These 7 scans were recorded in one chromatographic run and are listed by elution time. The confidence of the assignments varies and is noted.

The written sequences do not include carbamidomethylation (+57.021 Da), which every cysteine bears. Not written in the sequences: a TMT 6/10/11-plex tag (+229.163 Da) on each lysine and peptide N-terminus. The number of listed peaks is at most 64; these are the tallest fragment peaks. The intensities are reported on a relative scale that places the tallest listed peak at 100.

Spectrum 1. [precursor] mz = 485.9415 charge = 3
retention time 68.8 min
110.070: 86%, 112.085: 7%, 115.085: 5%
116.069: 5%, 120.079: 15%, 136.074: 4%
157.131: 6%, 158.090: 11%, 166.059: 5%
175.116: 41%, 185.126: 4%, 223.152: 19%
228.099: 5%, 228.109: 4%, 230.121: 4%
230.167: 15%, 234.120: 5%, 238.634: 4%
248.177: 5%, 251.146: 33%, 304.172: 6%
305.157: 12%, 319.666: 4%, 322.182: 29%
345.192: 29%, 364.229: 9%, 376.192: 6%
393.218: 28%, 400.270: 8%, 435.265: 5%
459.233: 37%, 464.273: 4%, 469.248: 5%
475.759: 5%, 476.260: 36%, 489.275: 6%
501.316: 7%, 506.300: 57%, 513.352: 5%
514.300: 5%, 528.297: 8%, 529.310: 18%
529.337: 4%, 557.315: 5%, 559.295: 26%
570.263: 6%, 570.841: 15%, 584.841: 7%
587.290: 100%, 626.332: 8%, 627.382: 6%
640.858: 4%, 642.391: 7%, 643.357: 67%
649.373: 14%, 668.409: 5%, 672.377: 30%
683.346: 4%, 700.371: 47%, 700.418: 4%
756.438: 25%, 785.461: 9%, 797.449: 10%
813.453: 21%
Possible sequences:
* N[+0.9840]NQLLHLAFR: highly likely
* NN[+0.9840]QLLHLAFR: less likely
The fragments leave the site open.
Modified residues: deamidation on N1 | Molecular formula: C63[13C]4H107N18[15N]O17 | Cleavages seen: 9 of 9 | Measured neutral mass: 1454.803 Da | Order not shown by the fragments: none
Peak labels for the leading candidate: 175.116 (y1); 322.182 (y2); 393.218 (y3); 506.300 (y4); 643.357 (y5); 756.438 (y6); 435.265 (y7^2+); 345.192 (b1); 459.233 (b2); 587.290 (b3); 700.371 (b4); 813.453 (b5); 475.759 (b6^2+); 158.090 (y1-17); 304.172 (y2-18); 305.157 (y2-17); 376.192 (y3-17); 489.275 (y4-17); 626.332 (y5-17); 570.263 (b3-17); 683.346 (b4-17); 559.295 (a3); 672.377 (a4); 785.461 (a5); 157.131 (int LA-28); 185.126 (int LA); 223.152 (int LH-28); 251.146 (int LH); 364.229 (int LLH); 469.248 (int HLAF); 110.070 (imm. H); 112.085 (imm. R-17); 120.079 (imm. F); 230.167 (whole tag)

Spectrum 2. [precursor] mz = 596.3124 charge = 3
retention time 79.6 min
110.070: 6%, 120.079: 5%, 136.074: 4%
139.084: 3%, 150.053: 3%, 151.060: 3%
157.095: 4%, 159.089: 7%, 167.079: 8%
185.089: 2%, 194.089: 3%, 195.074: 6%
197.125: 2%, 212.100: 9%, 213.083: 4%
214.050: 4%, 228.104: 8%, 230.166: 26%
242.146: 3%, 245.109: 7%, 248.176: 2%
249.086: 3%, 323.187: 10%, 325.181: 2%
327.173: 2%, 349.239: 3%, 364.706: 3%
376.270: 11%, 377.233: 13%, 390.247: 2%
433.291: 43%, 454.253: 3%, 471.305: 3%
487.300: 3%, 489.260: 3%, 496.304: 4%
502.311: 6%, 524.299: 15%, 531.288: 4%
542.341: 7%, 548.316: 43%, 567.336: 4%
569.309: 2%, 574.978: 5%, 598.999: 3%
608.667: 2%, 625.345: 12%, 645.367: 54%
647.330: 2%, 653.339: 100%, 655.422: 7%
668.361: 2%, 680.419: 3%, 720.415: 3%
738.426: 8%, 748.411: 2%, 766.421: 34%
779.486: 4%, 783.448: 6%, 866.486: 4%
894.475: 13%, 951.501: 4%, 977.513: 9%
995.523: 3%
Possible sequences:
* FFEIQTM[+15.9949]PN[+0.9840]GK: highly likely
Modified residues: oxidation on M7 and deamidation on N9 | Molecular formula: C76[13C]8H129N15[15N]2O23S | Cleavages seen: 10 of 10 | Measured neutral mass: 1785.915 Da | Order not shown by the fragments: none
Peak labels: 376.270 (y1); 433.291 (y2); 548.316 (y3); 645.367 (y4); 323.187 (y4^2+); 377.233 (b1); 524.299 (b2); 653.339 (b3); 766.421 (b4); 894.475 (b5); 995.523 (b6); 531.288 (y3-17); 748.411 (b4-18); 977.513 (b6-18); 349.239 (a1); 496.304 (a2); 625.345 (a3); 738.426 (a4); 866.486 (a5); 574.978 (prec-64^3+); 185.089 (int PN[+0.9840]-28); 213.083 (int PN[+0.9840]); 242.146 (int IQ); 249.086 (int TM[+15.9949]); 120.079 (imm. F); 230.166 (whole tag)

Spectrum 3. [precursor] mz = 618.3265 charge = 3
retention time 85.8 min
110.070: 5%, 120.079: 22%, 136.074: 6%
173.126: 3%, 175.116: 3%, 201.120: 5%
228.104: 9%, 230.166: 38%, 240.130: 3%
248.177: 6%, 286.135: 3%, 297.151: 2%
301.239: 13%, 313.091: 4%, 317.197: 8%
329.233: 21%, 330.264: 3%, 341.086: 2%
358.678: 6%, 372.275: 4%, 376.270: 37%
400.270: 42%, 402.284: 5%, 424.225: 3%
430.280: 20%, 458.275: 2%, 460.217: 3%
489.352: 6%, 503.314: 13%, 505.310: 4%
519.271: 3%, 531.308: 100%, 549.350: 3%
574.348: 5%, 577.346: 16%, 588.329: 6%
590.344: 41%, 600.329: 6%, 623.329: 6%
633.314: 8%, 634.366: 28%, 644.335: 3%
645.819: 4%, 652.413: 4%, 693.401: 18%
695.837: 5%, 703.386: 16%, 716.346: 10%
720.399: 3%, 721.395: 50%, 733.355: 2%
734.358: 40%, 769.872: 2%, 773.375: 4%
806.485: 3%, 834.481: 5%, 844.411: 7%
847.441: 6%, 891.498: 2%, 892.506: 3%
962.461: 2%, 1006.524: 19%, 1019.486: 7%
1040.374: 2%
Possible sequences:
* SLFGSIGDIE[-18.0106]SCK: more likely than not
* SLFGSIGDIES[-18.0106]CK: less likely
The fragments leave the site open.
Measured neutral mass: 1851.958 Da
Peak labels for the leading candidate: 376.270 (y1); 623.329 (y3); 734.358 (y4); 847.441 (y5); 424.225 (y5^2+); 962.461 (y6); 1019.486 (y7); 317.197 (b1); 430.280 (b2); 577.346 (b3); 634.366 (b4); 721.395 (b5); 834.481 (b6); 891.498 (b7); 1006.524 (b8); 519.271 (y2-17); 716.346 (y4-18); 358.678 (y4-18^2+); 703.386 (b5-18); 402.284 (a2); 549.350 (a3); 693.401 (a5); 806.485 (a6); 173.126 (int SI-28); 201.120 (int SI); 286.135 (int IGD); 120.079 (imm. F); 230.166 (whole tag); 892.506 (b7 13C)

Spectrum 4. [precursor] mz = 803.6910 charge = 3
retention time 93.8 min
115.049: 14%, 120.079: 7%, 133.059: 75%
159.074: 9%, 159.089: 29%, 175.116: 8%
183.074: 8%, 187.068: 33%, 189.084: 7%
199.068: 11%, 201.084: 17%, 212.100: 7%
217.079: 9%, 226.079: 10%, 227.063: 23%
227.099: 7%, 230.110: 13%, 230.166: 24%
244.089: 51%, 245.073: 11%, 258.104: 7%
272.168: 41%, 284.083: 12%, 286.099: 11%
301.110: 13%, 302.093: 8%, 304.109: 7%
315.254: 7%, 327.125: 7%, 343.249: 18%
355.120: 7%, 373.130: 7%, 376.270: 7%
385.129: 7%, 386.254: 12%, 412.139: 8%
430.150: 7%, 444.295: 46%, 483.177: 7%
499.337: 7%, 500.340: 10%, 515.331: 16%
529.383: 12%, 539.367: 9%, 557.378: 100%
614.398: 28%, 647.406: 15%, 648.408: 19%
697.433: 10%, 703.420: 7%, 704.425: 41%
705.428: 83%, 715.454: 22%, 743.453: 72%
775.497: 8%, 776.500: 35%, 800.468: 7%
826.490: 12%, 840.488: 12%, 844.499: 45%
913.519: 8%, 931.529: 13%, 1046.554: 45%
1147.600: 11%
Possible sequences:
* LTLWTSDTQGDEAEAGEGGEN: highly likely
Modified residues: only the fixed ones | Molecular formula: C97[13C]4H154N25[15N]O42 | Cleavages seen: 9 of 20 | Measured neutral mass: 2408.051 Da | Order not shown by the fragments: Q9-E20
Peak labels: 133.059 (y1); 343.249 (b1); 444.295 (b2); 557.378 (b3); 743.453 (b4); 844.499 (b5); 931.529 (b6); 1046.554 (b7); 1147.600 (b8); 115.049 (y1-18); 244.089 (y2-18); 245.073 (y2-17); 301.110 (y3-18); 302.093 (y3-17); 539.367 (b3-18); 826.490 (b5-18); 913.519 (b6-18); 315.254 (a1); 529.383 (a3); 715.454 (a4); 159.074 (int GE-28); 183.074 (int EA-18); 187.068 (int GE); 189.084 (int TS); 199.068 (int DT-18); 201.084 (int EA); 212.100 (int TQ-18); 217.079 (int DT); 230.110 (int TQ); 258.104 (int EAG); 286.099 (int TSD-18); 304.109 (int TSD); 373.130 (int GDEA); 430.150 (int QGDE); 159.089 (imm. W); 230.166 (whole tag)

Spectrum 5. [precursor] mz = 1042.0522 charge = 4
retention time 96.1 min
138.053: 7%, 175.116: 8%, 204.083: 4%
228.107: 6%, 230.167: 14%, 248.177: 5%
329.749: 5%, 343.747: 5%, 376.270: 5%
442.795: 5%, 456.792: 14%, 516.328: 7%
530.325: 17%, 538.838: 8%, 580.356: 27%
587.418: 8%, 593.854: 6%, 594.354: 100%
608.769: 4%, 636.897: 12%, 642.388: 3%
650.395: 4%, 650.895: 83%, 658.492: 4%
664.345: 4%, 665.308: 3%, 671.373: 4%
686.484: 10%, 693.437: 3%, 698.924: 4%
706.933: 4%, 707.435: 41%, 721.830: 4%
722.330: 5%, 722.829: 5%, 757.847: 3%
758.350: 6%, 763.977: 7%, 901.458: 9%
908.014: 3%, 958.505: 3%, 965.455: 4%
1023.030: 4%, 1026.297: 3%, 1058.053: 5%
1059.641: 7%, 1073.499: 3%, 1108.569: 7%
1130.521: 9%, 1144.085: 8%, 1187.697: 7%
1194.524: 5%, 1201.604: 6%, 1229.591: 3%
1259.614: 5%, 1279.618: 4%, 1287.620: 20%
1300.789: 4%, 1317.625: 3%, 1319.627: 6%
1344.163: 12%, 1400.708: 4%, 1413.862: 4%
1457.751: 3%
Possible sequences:
* KVPEFQLLIGDDATAQLKESVGGDTEAM[+15.9949]ASALR as its M+1 isotope: highly likely
Modified residues: oxidation on M28 | Molecular formula: C173[13C]12H306N43[15N]3O59S | Cleavages seen: 11 of 32 | Measured neutral mass: 4164.180 Da (M+1 peak) | Order not shown by the fragments: P3-E4, G10-V21, G22-D24, T25-L32
Peak labels: 175.116 (y1); 965.455 (y9); 1194.524 (y12); 1319.627 (y24^2+); 587.418 (b1); 686.484 (b2); 343.747 (b2^2+); 456.792 (b4^2+); 1059.641 (b5); 530.325 (b5^2+); 1187.697 (b6); 594.354 (b6^2+); 1300.789 (b7); 650.895 (b7^2+); 1413.862 (b8); 707.435 (b8^2+); 763.977 (b9^2+); 671.373 (y7-64); 901.458 (y9-64); 1073.499 (y11-64); 1130.521 (y12-64); 1229.591 (y13-64); 1287.620 (y24-64^2+); 642.388 (b7-17^2+); 698.924 (b8-17^2+); 658.492 (a2); 230.167 (whole tag)

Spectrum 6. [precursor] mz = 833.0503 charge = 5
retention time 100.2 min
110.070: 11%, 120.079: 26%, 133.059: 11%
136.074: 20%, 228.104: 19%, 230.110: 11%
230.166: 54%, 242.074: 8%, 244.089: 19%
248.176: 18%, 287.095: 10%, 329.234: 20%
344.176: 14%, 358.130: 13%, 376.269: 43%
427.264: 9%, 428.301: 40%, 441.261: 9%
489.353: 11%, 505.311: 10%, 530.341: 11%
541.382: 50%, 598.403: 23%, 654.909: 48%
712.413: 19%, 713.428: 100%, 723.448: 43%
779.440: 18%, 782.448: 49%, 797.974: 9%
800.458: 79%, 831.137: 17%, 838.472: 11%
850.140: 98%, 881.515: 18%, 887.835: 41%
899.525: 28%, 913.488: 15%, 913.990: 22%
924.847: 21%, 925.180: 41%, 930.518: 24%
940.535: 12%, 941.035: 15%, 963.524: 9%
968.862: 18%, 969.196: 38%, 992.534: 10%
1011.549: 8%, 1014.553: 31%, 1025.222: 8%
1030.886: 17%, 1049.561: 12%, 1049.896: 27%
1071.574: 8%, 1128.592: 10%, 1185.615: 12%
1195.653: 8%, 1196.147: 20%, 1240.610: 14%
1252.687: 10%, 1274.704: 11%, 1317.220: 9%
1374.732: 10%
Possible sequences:
* VVLGDSVDGGGADQLGGVAEVRGTQLGDKLDSFIK as its M+1 isotope: highly likely
Modified residues: only the fixed ones | Molecular formula: C173[13C]12H306N45[15N]3O59 | Cleavages seen: 23 of 34 | Measured neutral mass: 4160.215 Da (M+1 peak) | Order not shown by the fragments: G17-E20, V21-R22, G23-D28, K29-L30, S32-F33
Peak labels: 376.269 (y1); 489.353 (y2); 723.448 (y4); 838.472 (y5); 654.909 (y7^2+); 940.535 (y13^2+); 712.413 (y15^3+); 831.137 (y19^3+); 1274.704 (y20^2+); 850.140 (y20^3+); 887.835 (y21^3+); 930.518 (y22^3+); 968.862 (y23^3+); 992.534 (y24^3+); 1011.549 (y25^3+); 1049.561 (y27^3+); 329.234 (b1); 428.301 (b2); 541.382 (b3); 598.403 (b4); 713.428 (b5); 800.458 (b6); 899.525 (b7); 1014.553 (b8); 1071.574 (b9); 1128.592 (b10); 1185.615 (b11); 782.448 (b6-18); 881.515 (b7-18); 230.110 (int TQ); 244.089 (int DQ); 287.095 (int DGGG); 120.079 (imm. F); 230.166 (whole tag); 941.035 (y13^2+ 13C); 969.196 (y23^3+ 13C); 1049.896 (y27^3+ 13C)

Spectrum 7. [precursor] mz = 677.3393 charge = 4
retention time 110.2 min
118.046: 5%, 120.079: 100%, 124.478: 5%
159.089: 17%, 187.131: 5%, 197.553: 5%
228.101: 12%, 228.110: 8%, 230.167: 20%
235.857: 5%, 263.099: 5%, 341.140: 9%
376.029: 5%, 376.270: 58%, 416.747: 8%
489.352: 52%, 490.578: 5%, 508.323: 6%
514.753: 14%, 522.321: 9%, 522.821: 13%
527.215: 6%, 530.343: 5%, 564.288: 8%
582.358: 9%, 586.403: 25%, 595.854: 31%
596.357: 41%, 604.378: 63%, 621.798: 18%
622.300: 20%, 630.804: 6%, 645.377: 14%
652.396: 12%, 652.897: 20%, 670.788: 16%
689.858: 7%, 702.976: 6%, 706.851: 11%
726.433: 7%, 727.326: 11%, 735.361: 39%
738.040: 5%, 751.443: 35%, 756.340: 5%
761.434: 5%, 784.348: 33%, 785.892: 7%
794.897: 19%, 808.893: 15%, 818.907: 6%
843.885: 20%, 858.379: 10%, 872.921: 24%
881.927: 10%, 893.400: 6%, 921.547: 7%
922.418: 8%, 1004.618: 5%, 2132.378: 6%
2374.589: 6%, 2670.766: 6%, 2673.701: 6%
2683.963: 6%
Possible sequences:
* ATSRPGCS[+79.9663]VDLGGFAGLFDLK: highly likely
Modified residues: phosphorylation on S8 | Molecular formula: C111[13C]8H191N28[15N]2O37PS | Cleavages seen: 9 of 20 | Measured neutral mass: 2705.328 Da | Order not shown by the fragments: A1-R4, P5-D10, F14-A15, G16-L17
Peak labels: 376.270 (y1); 489.352 (y2); 604.378 (y3); 751.443 (y4); 921.547 (y6); 645.377 (b4); 670.788 (b10^2+); 727.326 (b11^2+); 784.348 (b13^2+); 893.400 (b15^2+); 514.753 (b8-98^2+); 564.288 (b9-98^2+); 621.798 (b10-98^2+); 706.851 (b12-98^2+); 735.361 (b13-98^2+); 808.893 (b14-98^2+); 872.921 (b16-98^2+); 263.099 (int FD); 120.079 (imm. F); 230.167 (whole tag); 622.300 (b10-98^2+ 13C)

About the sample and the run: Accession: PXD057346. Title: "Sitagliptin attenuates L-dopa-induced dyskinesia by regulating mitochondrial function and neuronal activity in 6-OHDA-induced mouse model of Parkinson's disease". The sample was taken from Mus musculus. The study tests whether sitagliptin, an antidiabetic drug, reduces L-dopa-induced dyskinesia in a mouse model of Parkinson's disease made by unilateral 6-OHDA lesion. Lesioned mice received L-dopa with vehicle or with sitagliptin for 11 days, and striatal proteomes were compared by TMT 11-plex labelling with high-pH fractionation. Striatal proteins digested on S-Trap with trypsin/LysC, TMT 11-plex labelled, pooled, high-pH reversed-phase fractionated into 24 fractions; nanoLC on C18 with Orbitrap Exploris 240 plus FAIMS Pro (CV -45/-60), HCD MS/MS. Experimental condition: run type: fraction series; material: striatum; mixed conditions: vehicle + L-dopa and sitagliptin + L-dopa; fraction: fraction 09. Enzyme: trypsin. For these measurements the instrument was Orbitrap Exploris 240 and fragmentation was done by HCD.